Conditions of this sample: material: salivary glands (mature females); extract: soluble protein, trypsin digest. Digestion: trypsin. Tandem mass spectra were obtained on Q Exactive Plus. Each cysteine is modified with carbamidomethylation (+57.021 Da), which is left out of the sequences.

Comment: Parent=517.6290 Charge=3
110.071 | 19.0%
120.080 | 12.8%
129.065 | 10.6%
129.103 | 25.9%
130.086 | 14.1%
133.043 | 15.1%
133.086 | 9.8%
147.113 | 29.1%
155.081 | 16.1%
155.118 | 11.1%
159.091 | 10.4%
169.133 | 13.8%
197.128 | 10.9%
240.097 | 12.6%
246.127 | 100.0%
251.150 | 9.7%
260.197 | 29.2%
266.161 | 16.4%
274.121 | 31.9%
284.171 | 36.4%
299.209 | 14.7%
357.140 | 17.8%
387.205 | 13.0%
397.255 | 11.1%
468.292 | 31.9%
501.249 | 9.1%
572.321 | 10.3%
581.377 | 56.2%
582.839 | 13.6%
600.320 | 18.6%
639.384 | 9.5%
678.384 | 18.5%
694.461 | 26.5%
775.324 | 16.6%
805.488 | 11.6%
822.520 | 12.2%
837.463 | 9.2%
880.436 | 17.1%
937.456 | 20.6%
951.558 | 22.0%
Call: CLLGGVEQIIALHK (99%)
Modifications: only the fixed ones | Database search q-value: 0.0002 | Measured neutral mass: 1549.865 Da | Residues whose order the peaks leave open: C1-L2
Fragment assignments: immonium H = 110.07; y_1-H2O+ = 129.10; y_1-NH3+ = 130.09; a_1+ = 133.04; y_1+ = 147.11; a_2+ = 246.13; internal LH = 251.15; y_2-H2O+ = 266.16; b_2+ = 274.12; y_2+ = 284.17; b_3+ = 387.21; y_3+ = 397.26; y_4+ = 468.29; b_5+ = 501.25; a_6+ = 572.32; y_5+ = 581.38; y_11++ = 582.84; b_6+ = 600.32; y_12++ = 639.38; y_6+ = 694.46; y_7-NH3+ = 805.49; y_7+ = 822.52; y_8+ = 951.56